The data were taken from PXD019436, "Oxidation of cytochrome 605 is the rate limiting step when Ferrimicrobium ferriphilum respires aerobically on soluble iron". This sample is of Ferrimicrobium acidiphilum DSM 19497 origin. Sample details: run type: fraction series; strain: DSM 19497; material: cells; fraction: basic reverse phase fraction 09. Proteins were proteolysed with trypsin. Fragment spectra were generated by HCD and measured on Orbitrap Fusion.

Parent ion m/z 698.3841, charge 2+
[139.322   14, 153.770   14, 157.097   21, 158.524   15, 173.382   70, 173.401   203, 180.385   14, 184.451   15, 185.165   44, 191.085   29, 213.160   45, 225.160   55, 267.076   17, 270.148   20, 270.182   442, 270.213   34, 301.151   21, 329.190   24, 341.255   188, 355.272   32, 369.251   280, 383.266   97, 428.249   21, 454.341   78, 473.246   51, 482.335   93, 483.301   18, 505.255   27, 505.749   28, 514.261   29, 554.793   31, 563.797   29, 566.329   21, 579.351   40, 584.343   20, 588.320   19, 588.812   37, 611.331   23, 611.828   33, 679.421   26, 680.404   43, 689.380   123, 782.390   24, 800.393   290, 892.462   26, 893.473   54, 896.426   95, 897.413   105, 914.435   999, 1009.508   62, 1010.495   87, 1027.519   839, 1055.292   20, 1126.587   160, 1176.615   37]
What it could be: {"VGLVINTPEGSGPR": 0.99}
Elemental formula: C60H102N18O20 | Error: +1.3 ppm | Explained intensity: 84% | Bond coverage: 7 of 13 | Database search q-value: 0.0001 | Organism: Ferrimicrobium acidiphilum | Precursor neutral mass: 1394.754 Da | Order taken from the database: V1-G2, T7-E9, G10-S11, G12-R14
Marked peaks:
ion	m/z
b2+	157.097
internal-LV-CO	185.165
internal-LV	213.160
b3+	270.182
y3+	329.190
a4+	341.255
b4+	369.251
internal-GLVI	383.266
internal-VINT	428.249
a5+	454.341
y5+	473.246
b5+	482.335
y10-H2O++	505.255
y10-NH3++	505.749
y10++	514.261
y11-H2O++	554.793
y11++	563.797
b6-NH3+	579.351
y12-H2O++	611.331
y12-NH3++	611.828
b7-H2O+	679.421
b7-NH3+	680.404
precursor-H2O++	689.380
y8+	800.393
y9-H2O+	896.426
y9-NH3+	897.413
y9+	914.435
y10-H2O+	1009.508
y10-NH3+	1010.495
y10+	1027.519
y11+	1126.587